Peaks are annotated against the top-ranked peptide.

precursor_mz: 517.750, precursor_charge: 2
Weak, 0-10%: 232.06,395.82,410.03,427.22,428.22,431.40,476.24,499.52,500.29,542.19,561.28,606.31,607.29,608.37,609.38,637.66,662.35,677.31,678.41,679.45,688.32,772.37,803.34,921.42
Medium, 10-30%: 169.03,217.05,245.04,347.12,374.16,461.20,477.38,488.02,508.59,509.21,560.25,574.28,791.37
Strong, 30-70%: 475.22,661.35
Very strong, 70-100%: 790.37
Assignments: a2 217.05, y2 232.06, b2 245.04, y3 347.12, b3 374.16, y7^2+ 395.82, b4 461.20, y4 475.22, y4 isotope 476.24, parent-H2O^2+ 508.59, b5-H2O 542.19, b5 560.25, b5 isotope 561.28, y5 574.28, y6 661.35, y6 isotope 662.35, b6 688.32, y7-H2O 772.37, y7 790.37, y7 isotope 791.37, b7 803.34, y8 921.42
Best candidate: IMESVQDGR (99%)
PTMs: none | Chemical formula: C41H71N13O16S | Monoisotopic mass: 1033.4862 Da | Explained intensity: 76% | Backbone bonds with an ion: 7 of 8 | Measured neutral mass: 1033.485 Da

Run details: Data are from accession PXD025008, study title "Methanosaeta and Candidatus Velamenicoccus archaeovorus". Sample conditions: run type: fraction series; organism: Methanosaeta and Candidatus Velamenicoccus archaeovorus (enrichment culture); material: cells; medium: methanogenic medium with limonene as carbon source; extract: 10 000 S pellet (10kS cells); fraction: gel slice 10. Proteins were cut into peptides with trypsin. Spectra were acquired by CID fragmentation; the instrument was LTQ Orbitrap Velos. MS2 resolution: low (0.5 m/z tolerance).